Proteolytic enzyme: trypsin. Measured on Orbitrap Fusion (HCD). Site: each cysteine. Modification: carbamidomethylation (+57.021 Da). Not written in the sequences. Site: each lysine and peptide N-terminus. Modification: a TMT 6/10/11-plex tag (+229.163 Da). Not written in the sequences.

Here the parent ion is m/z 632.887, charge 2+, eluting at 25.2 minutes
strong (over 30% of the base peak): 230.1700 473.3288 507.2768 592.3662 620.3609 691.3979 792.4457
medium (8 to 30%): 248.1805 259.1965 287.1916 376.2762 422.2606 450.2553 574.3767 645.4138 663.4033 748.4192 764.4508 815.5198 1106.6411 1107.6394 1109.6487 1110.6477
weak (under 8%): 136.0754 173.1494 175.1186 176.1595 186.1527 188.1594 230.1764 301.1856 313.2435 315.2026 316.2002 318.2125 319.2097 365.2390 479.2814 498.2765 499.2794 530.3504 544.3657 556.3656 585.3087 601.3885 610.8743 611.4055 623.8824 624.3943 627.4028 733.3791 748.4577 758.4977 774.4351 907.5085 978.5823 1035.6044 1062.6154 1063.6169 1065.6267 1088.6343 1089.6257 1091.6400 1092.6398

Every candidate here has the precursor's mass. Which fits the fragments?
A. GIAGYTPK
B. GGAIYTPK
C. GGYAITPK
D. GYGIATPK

(D)

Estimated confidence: firm
Matched peaks:
376.2762 → y1
473.3288 → y2
574.3767 → y3
645.4138 → y4
758.4977 → y5
815.5198 → y6
978.5823 → y7
287.1916 → b1
450.2553 → b2
507.2768 → b3
620.3609 → b4
691.3979 → b5
792.4457 → b6
556.3656 → y3-H2O
627.4028 → y4-H2O
774.4351 → b6-H2O
259.1965 → a1
422.2606 → a2
479.2814 → a3
592.3662 → a4
663.4033 → a5
764.4508 → a6
623.8824 → precursor-H2O²⁺
136.0754 → immonium Y
230.1700 → intact tag